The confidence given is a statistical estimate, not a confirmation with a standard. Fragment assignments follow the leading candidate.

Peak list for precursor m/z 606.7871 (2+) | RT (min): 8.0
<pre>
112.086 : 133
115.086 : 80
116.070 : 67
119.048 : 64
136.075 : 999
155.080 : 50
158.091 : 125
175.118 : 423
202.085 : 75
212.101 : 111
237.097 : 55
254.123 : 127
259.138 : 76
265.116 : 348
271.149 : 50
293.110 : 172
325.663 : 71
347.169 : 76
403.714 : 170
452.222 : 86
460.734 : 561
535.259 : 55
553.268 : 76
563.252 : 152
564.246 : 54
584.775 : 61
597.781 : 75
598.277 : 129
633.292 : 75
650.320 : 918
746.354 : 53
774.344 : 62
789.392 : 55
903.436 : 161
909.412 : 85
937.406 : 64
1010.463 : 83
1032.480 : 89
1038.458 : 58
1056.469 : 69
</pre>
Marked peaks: 175.118 is y1 +R, 553.268 is y5, 650.320 is y6 +P, 325.663 is y6++, 403.714 is y7++ +R, 460.734 is y8++ +N, 293.110 is b2 +YE, 563.252 is b4 +NR, 774.344 is b7 +PGG, 937.406 is b8 +Y, 1038.458 is b9 +T, 158.091 is y1-NH3, 259.138 is y2-NH3, 535.259 is y5-H2O, 633.292 is y6-NH3, 789.392 is y7-NH3, 903.436 is y8-NH3, 452.222 is y8-NH3++, 1032.480 is y9-NH3, 265.116 is a2, 746.354 is a7, 909.412 is a8, 1010.463 is a9, 597.781 is prec-H2O++, 598.277 is prec-NH3++, 155.080 is int PG, 212.101 is int PGG, 271.149 is int NR, 112.086 is imm. R-NH3, 136.075 is imm. Y
Match: YENRPGGYTR
Conf.: near certain
Not ruled out: none
Chemical formula: C52H77N17O17 | Bonds covered: 7 of 9 | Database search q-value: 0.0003 | Protein match: Large ribosomal subunit protein bL17 (rplQ, O86775) | Taxon: Streptomyces coelicolor | Precursor neutral mass: 1211.560 Da

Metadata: Sample organism: Streptomyces coelicolor A3(2). Experimental condition: strain: A3(2); material: 70S ribosome fraction; genotype: wild type; treatment: untreated. Peptides were generated by digestion with trypsin. These are HCD spectra acquired on Q Exactive.